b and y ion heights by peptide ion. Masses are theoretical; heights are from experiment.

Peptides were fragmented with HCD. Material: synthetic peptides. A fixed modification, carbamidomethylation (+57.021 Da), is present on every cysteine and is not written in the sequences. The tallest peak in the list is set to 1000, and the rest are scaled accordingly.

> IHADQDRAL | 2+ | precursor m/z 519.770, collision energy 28
	132.102/4 y1
	203.139/4 y2
	251.150/416 b2
	322.187/78 b3
	359.240/37 y3
	418.704/18 b7²⁺
	437.214/25 b4
	454.223/47 b8²⁺
	463.228/1000 y8²⁺
	474.267/15 y4
	565.273/7 b5
	602.326/94 y5
	680.300/16 b6
	717.353/163 y6
	788.390/935 y7
	925.449/31 y8

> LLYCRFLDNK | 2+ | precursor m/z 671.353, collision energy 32
	147.113/257 y1
	227.175/406 b2
	261.156/1000 y2
	376.183/196 y3
	390.239/32 b3
	427.223/6 b6²⁺
	476.737/22 y7²⁺
	489.267/50 y4
	550.269/38 b4
	558.269/342 y8²⁺
	598.300/9 b9²⁺
	614.811/298 y9²⁺
	636.335/43 y5
	706.370/104 b5
	792.436/54 y6
	853.439/107 b6
	952.467/211 y7
	966.523/167 b7
	1081.550/921 b8
	1115.530/577 y8
	1195.593/152 b9
	1228.614/78 y9

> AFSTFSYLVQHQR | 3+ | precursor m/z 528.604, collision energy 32
	175.119/147 y1
	219.113/500 b2
	220.622/14 y3²⁺
	284.651/13 y4²⁺
	303.178/279 y2
	306.145/64 b3
	334.185/87 y5²⁺
	390.727/133 y6²⁺
	440.236/496 y3
	472.259/220 y7²⁺
	515.775/519 y8²⁺
	568.295/842 y4
	589.309/639 y9²⁺
	639.833/267 y10²⁺
	667.363/1000 y5
	683.349/881 y11²⁺
	756.883/55 y12²⁺
	780.448/746 y6
	943.511/472 y7
	1030.543/669 y8
	1177.611/203 y9

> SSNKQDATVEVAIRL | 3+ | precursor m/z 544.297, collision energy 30
	132.102/381 y1
	288.203/141 y2
	401.287/297 y3
	416.693/164 b8²⁺
	472.324/551 y4
	530.749/48 b10²⁺
	571.393/742 y5
	660.295/91 b6
	700.435/1000 y6
	731.332/132 b7
	799.504/230 y7
	832.380/370 b8
	900.551/78 y8
	931.448/78 b9
	1060.491/93 b10

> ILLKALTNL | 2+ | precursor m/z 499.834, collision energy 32
	132.102/473 y1
	227.175/943 b2
	246.145/225 y2
	340.259/99 b3
	347.193/107 y3
	460.277/37 y4
	468.354/113 b4
	531.314/71 y5
	539.392/374 b5
	652.476/245 b6
	659.409/337 y6
	753.523/207 b7
	772.493/1000 y7
	867.566/129 b8
	885.577/275 y8

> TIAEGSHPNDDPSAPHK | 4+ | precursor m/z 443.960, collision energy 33
	147.113/244 y1
	191.116/98 y3²⁺
	215.139/365 b2
	284.172/436 y2
	318.677/591 y6²⁺
	381.224/1000 y3
	452.262/271 y4
	539.294/427 y5
	607.781/77 y11²⁺
	636.346/573 y6
	679.808/360 y13²⁺
	744.329/242 y14²⁺
	745.331/117 b15²⁺
	1077.496/338 y10

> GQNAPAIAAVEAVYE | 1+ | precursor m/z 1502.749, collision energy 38
	186.087/1000 b2
	300.130/406 b3
	371.167/555 b4
	468.220/192 b5
	539.257/304 b6
	652.341/417 b7
	794.416/101 b9

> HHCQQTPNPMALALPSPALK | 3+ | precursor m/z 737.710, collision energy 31
	147.113/72 y1
	260.197/53 y2
	275.125/157 b2
	282.111/11 b4²⁺
	306.689/23 y6²⁺
	331.234/15 y3
	346.140/80 b5²⁺
	363.231/8 y7²⁺
	396.664/135 b6²⁺
	428.287/464 y4
	435.156/34 b3
	445.190/27 b7²⁺
	502.212/673 b8²⁺
	515.319/66 y5
	550.738/440 b9²⁺
	563.214/71 b4
	604.857/45 y12²⁺
	612.372/1000 y6
	616.258/240 b10²⁺
	651.777/443 b11²⁺
	691.273/149 b5
	708.319/134 b12²⁺
	710.405/9 y14²⁺
	725.456/331 y7
	743.838/80 b13²⁺
	792.321/303 b6
	796.493/384 y8
	800.380/12 b14²⁺
	909.577/251 y9
	980.614/333 y10
	1003.416/400 b8
	1111.654/50 y11
	1208.707/115 y12
	1231.510/11 b10
	1302.547/21 b11
	1322.750/7 y13
	1419.803/12 y14
	1486.668/4 b13

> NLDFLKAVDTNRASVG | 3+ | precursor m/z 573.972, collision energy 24
	175.108/34 y2
	228.134/203 b2
	343.161/31 b3
	559.298/81 b10²⁺
	559.302/81 y11²⁺
	603.314/34 b5
	603.321/34 y6
	615.844/54 y12²⁺
	689.378/147 y13²⁺
	704.369/82 y7
	729.889/37 b13²⁺
	746.891/1000 y14²⁺
	773.405/129 b14²⁺
	803.433/77 y15²⁺
	819.396/75 y8
	822.939/44 b15²⁺
	989.501/33 y10

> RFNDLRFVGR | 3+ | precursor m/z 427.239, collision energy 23
	175.119/3 y1
	232.140/1 y2
	239.642/1 y4²⁺
	317.693/4 y5²⁺
	331.209/3 y3
	374.235/1000 y6²⁺
	401.720/6 b6²⁺
	418.220/1 b3
	431.748/1 y7²⁺
	478.277/11 y4
	524.788/3 b8²⁺
	533.247/370 b4
	553.299/5 b9²⁺
	562.304/9 y9²⁺
	646.331/2 b5

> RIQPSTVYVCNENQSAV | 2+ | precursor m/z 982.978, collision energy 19
	398.251/602 b3
	683.383/139 b6
	761.342/131 y7
	782.452/774 b7
	845.404/796 b14²⁺
	888.920/593 b15²⁺
	921.373/478 y8
	924.439/583 b16²⁺
	945.515/462 b8
	1044.584/1000 b9
	1183.505/306 y10
	1204.614/137 b10
	1447.700/370 b12
	1561.743/145 b13
	1567.706/264 y14

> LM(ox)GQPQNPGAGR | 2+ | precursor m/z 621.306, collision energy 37
	175.119/34 y1
	232.140/38 y2
	261.127/294 b2
	286.151/4 y6²⁺
	303.178/18 y3
	318.148/105 b3
	360.199/28 y4
	398.707/67 y8²⁺
	446.207/58 b4
	457.252/329 y5
	543.260/4 b5
	571.295/110 y6
	671.318/5 b6
	699.353/40 y7
	785.361/4 b7
	796.406/1000 y8
	924.465/23 y9
	981.486/314 y10
	1128.521/4 y11

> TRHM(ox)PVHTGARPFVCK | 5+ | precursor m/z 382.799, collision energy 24
	147.113/59 y1
	198.111/328 b3²⁺
	258.156/182 b2
	271.629/240 b4²⁺
	292.482/203 b7³⁺
	345.171/63 b9³⁺
	345.852/392 y9³⁺
	369.689/185 b6²⁺
	391.538/136 y10³⁺
	395.215/578 b3
	406.212/156 y3
	424.561/87 y11³⁺
	438.219/299 b7²⁺
	439.239/167 y7²⁺
	453.235/141 b12³⁺
	456.912/1000 y12³⁺
	467.750/844 y8²⁺
	502.258/149 b13³⁺
	505.923/192 y13³⁺
	518.274/543 y9²⁺
	535.281/252 b14³⁺
	586.803/230 y10²⁺
	738.372/79 b6

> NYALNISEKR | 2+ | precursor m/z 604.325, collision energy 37
	175.119/373 y1
	278.114/782 b2
	303.214/334 y2
	316.690/12 y5²⁺
	349.151/655 b3
	373.711/41 y6²⁺
	430.253/52 y7²⁺
	432.257/54 y3
	462.235/41 b4
	465.772/57 y8²⁺
	519.289/437 y4
	547.304/26 y9²⁺
	576.278/12 b5
	632.373/295 y5
	689.362/5 b6
	746.416/790 y6
	859.500/764 y7
	930.537/1000 y8
	1093.600/28 y9